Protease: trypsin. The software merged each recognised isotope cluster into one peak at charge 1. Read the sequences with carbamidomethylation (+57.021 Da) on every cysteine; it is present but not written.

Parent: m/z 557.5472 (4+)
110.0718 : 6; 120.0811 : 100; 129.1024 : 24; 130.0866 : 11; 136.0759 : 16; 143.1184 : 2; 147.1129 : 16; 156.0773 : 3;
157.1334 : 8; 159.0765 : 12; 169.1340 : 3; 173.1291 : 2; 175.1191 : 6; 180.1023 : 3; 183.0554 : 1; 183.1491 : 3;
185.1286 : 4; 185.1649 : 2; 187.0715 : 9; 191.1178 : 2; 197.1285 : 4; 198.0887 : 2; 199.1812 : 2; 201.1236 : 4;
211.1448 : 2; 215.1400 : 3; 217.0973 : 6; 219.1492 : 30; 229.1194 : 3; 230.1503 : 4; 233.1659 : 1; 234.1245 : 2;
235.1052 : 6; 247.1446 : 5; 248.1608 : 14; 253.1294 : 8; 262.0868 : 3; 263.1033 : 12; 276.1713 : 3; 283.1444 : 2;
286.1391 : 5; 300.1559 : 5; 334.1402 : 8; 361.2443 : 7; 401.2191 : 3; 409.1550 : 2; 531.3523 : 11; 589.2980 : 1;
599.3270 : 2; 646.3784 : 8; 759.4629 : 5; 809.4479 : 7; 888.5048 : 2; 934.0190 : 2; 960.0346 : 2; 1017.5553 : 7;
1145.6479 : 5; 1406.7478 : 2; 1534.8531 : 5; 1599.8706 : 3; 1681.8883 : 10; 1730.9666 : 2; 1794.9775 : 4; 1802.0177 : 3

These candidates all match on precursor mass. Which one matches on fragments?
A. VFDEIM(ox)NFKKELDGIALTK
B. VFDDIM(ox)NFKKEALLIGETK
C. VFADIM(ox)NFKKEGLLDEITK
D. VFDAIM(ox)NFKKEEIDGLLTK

Which one? D, VFDAIM(ox)NFKKEEIDGLLTK. The b and y ion matches total 4 for A, 3 for B, 10 for C and 13 for D.

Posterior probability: 99%
Peak assignments: y1 = 147.1129, y2 = 248.1608, y3 = 361.2443, y5 = 531.3523, y6 = 646.3784, y7 = 759.4629, y8 = 888.5048, y9 = 1017.5553, y10 = 1145.6479, y13 = 1534.8531, y14 = 1681.8883, y15 = 1794.9775, b2 = 247.1446, y1-H2O = 129.1024, y1-NH3 = 130.0866, y2-H2O = 230.1503, y15-CH4SO = 1730.9666, y16-CH4SO = 1802.0177, a2 = 219.1492, AI-CO internal = 157.1334, DA-CO internal = 159.0765, AI internal = 185.1286, DA internal = 187.0715, LT-H2O internal = 197.1285, ID-CO internal = 201.1236, LT internal = 215.1400, ID internal = 229.1194, M(ox)N internal = 262.0868, FD internal = 263.1033, FK internal = 276.1713, IDG internal = 286.1391, DAI internal = 300.1559, FDA internal = 334.1402, M(ox)NF internal = 409.1550, imm. F = 120.0811